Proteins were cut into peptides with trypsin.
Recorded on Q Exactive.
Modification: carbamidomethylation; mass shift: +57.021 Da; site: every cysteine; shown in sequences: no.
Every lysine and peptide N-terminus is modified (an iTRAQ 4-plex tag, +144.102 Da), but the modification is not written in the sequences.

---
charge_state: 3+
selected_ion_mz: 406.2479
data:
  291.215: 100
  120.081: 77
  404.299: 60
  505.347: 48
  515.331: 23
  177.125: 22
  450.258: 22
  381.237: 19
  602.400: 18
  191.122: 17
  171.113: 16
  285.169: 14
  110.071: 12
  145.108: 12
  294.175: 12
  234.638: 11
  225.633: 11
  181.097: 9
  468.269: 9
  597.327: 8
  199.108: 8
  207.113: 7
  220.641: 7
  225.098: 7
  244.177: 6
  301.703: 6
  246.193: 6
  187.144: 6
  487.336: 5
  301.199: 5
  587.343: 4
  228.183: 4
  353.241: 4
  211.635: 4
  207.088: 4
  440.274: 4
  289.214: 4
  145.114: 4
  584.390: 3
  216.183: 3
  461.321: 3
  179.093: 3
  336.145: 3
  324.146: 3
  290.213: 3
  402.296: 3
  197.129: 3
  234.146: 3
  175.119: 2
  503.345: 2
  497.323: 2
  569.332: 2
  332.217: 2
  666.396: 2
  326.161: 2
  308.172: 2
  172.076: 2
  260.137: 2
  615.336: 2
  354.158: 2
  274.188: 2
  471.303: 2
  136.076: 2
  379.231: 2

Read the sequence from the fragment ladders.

The precursor at m/z 406.2479, charge 3+, has a neutral mass of 1215.722 Da.

y ions, from the C-terminus, starting at water plus a proton (19.018):
y1 291.215: +272.197 = K(+144.10)
y2 404.299: +113.084 = L/I
y3 505.347: +101.048 = T
y4 602.400: +97.053 = P
Subtracting the last y ion from MH+: 614.33 = a gap, left open

From the N-terminus, the b series, with one proton (1.007) as its origin:
b1 244.177: +243.170 = V with the terminal +144.10
b2 381.237: +137.060 = H
b3 468.269: +87.032 = S
b4 615.336: +147.067 = F

Match = VHSFPTLK, mass (calc.) = 1215.722 Da. The mass differences alone cannot distinguish L from I.

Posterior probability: 0.99
Labelled peaks:
* 291.215 = y1+
* 404.299 = y2+
* 505.347 = y3+
* 602.400 = y4+
* 301.703 = y4++
* 244.177 = b1+
* 381.237 = b2+
* 191.122 = b2++
* 468.269 = b3+
* 234.638 = b3++
* 615.336 = b4+
* 308.172 = b4++
* 274.188 = y1-NH3+
* 487.336 = y3-H2O+
* 584.390 = y4-H2O+
* 450.258 = b3-H2O+
* 225.633 = b3-H2O++
* 597.327 = b4-H2O+
* 216.183 = a1+
* 353.241 = a2+
* 440.274 = a3+
* 587.343 = a4+
* 171.113 = int(PT-CO)
* 181.097 = int(PT-H2O)
* 199.108 = int(PT)
* 207.088 = int(HS-H2O)
* 225.098 = int(HS)
* 110.071 = imm H
* 120.081 = imm F
* 145.108 = whole tag